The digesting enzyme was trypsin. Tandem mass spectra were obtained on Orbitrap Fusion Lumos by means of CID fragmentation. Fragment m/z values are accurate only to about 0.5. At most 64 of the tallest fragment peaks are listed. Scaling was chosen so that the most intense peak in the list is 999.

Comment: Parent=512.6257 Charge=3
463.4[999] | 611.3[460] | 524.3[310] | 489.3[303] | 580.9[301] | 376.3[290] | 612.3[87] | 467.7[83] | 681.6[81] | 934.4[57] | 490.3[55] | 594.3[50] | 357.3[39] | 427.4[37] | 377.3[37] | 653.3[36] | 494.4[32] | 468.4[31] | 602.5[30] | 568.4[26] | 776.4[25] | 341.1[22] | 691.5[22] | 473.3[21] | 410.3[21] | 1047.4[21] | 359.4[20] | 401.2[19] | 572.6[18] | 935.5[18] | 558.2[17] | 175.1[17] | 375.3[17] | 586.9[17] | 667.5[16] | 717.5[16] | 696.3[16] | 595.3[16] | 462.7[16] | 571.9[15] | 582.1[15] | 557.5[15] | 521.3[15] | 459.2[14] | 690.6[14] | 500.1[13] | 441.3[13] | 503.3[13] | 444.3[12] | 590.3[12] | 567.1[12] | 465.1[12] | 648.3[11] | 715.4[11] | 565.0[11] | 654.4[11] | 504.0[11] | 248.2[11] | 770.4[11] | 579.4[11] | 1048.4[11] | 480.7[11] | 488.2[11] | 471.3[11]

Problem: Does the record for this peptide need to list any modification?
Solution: Yes, the peptide carries a TMT 6/10/11-plex tag on the N-terminus and a TMT 6/10/11-plex tag on K9.

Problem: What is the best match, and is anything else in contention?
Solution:
* (tmt)-MELSEDILK(tmt) [high, 90%]

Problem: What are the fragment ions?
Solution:
376.3	y1
377.3	y1 iso1
410.3	b5^2+
467.7	b6^2+ or y6^2+
489.3	y2
580.9	b8^2+
602.5	y3
934.4	b6
935.5	b6 iso1
1047.4	b7
1048.4	b7 iso1

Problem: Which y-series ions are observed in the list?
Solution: y1, y2 and y3.

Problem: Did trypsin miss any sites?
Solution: None present.

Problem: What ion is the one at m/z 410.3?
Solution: The peak at m/z 410.3 is the ion b5^2+, which here means the first 5 residues (MELSE), charge 2+.